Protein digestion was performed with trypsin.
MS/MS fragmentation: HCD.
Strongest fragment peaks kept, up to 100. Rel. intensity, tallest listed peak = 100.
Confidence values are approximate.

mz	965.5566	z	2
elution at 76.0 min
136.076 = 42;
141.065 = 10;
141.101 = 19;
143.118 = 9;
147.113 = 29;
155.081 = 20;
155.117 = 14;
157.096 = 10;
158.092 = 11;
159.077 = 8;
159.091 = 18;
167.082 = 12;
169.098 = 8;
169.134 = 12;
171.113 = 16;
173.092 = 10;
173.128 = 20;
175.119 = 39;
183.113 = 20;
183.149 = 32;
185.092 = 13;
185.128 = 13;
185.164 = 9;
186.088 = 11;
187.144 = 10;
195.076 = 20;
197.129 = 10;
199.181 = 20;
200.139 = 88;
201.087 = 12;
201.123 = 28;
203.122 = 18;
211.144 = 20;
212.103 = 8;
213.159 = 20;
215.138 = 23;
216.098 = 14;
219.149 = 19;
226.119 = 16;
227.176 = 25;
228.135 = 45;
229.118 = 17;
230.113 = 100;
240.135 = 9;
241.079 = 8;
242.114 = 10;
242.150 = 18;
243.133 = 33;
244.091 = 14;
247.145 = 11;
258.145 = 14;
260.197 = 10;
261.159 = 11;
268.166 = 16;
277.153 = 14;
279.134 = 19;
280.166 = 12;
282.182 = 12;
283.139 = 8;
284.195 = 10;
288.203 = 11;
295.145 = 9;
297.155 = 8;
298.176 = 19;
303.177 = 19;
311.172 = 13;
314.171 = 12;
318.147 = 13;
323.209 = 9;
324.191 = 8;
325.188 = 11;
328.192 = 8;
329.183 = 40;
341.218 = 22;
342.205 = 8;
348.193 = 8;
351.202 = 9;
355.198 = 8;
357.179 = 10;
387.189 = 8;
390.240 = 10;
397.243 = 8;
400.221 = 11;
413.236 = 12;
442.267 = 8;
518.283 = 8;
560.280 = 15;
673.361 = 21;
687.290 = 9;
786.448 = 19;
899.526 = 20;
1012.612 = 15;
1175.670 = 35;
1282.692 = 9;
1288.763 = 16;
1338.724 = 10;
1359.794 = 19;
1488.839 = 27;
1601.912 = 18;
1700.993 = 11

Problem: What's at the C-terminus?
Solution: Arginine, i.e. R.

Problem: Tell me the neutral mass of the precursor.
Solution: Result 1929.099 Da; calc: (m/z − 1.00728) × 2.

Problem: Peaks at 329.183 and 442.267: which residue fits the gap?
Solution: Measured gap 113.084 versus residue mass 113.084: a match to leucine or isoleucine (L/I).

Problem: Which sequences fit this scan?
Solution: TQVLEAIYLILLQEAGR, 99%

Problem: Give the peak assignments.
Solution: 175.119 (y1), 303.177 (y3), 560.280 (y5), 673.361 (y6), 786.448 (y7), 899.526 (y8), 1012.612 (y9), 1175.670 (y10), 1288.763 (y11), 1359.794 (y12), 1488.839 (y13), 1601.912 (y14), 1700.993 (y15), 230.113 (b2), 329.183 (b3), 442.267 (b4), 158.092 (y1-NH3), 212.103 (b2-H2O), 311.172 (b3-H2O), 314.171 (int. LEA), 341.218 (int. QVL), 348.193 (int. AIY), 390.240 (int. IYL), 413.236 (int. VLEA), 136.076 (imm Y)

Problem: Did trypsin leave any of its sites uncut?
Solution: The peptide contains none.

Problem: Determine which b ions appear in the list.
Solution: b2, b3 and b4.

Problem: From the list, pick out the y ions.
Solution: y1, y3, y5, y6, y7, y8, y9, y10, y11, y12, y13, y14 and y15.